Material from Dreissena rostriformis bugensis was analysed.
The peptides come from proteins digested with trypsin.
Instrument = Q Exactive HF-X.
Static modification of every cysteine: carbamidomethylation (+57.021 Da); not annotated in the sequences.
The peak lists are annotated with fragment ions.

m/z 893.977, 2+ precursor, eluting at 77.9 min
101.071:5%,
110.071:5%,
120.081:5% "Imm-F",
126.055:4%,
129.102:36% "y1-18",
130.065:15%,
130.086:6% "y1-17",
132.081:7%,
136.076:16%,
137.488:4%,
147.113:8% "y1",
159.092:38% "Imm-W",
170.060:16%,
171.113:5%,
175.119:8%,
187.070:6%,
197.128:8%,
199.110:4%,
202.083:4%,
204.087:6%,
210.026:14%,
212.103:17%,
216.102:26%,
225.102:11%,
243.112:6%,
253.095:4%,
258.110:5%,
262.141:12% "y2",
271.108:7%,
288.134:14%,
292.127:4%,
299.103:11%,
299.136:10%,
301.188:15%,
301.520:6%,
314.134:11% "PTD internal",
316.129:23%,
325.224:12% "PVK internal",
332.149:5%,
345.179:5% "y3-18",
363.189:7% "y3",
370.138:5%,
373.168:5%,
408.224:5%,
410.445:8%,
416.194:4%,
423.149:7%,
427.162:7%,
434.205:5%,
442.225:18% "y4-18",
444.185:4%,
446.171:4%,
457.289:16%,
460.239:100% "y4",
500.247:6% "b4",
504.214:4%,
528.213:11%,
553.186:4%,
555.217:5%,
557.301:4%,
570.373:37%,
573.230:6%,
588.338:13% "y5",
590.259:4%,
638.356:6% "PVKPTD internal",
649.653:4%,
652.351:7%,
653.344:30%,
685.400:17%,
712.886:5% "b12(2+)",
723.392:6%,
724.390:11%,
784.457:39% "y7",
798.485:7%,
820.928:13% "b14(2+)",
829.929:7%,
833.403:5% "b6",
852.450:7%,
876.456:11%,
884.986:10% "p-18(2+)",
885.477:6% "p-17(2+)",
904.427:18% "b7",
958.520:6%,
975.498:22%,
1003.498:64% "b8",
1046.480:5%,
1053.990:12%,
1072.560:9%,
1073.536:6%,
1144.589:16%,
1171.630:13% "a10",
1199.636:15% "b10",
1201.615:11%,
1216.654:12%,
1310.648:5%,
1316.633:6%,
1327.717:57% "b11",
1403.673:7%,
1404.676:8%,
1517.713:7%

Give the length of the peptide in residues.
Its length is 15 residues.

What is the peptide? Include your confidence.
VRDEWFAVPVKPTDK
Reliability: 99%

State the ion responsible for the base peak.
The ion y4 accounts for m/z 460.239: the last 4 residues (PTDK), charge 1+.

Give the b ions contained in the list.
b4, b6, b7, b8, b10, b11, b12 and b14.

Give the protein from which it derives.
Histidine ammonia-lyase (DPMN_004066, A0A9D4RT81, Dreissena polymorpha), residues 7 to 21.